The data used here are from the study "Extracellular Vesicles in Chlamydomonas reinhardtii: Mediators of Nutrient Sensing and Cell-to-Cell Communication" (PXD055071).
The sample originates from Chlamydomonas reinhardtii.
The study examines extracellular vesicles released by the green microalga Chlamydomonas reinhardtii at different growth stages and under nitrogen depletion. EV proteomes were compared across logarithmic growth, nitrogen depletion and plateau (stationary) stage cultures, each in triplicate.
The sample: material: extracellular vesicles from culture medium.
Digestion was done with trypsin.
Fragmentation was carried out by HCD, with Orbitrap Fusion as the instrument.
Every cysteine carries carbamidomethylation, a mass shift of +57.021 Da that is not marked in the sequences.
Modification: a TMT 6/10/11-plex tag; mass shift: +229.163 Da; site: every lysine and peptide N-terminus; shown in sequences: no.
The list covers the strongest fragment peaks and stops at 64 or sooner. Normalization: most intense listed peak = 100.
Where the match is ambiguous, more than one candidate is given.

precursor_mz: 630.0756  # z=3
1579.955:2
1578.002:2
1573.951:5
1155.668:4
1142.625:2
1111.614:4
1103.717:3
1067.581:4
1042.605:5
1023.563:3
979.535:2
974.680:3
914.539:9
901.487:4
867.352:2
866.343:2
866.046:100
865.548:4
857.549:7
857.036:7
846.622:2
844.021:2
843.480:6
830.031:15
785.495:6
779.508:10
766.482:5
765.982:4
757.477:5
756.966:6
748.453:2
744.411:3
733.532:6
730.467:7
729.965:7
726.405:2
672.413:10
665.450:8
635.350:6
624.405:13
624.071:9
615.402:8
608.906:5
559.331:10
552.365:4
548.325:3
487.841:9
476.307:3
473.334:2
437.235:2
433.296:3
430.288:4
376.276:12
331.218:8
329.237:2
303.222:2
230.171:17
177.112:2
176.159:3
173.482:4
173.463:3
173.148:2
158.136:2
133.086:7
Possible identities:
1) TVELLEQLKK 99%
Modifications: only the fixed ones; Molecular formula: C78[13C]12H157N16[15N]3O23; Calculated monoisotopic mass: 1887.2013 Da; Precursor error: +1.9 ppm; Matched intensity: 43%; Protein: DNA-directed RNA polymerase subunit beta'' (rpoC2, Q7PCJ6); Organism: Chlamydomonas reinhardtii; Precursor neutral mass: 1887.205 Da
Fragment assignments:
230.17  whole tag
624.41  p-NH3+++
376.28  y1
559.33  b3
672.41  b4
779.51  y9++
624.07  p-H2O+++
914.54  b6
487.84  y4++
665.45  y7++
331.22  b1
730.47  y8++ M+1
729.97  y8++
733.53  y2
785.50  b5
756.97  b9++
1042.61  b7
608.91  y6++
430.29  b2
1155.67  b8
552.37  y5++
974.68  y4
1103.72  y5
748.45  b9-NH3++
846.62  y3
303.22  a1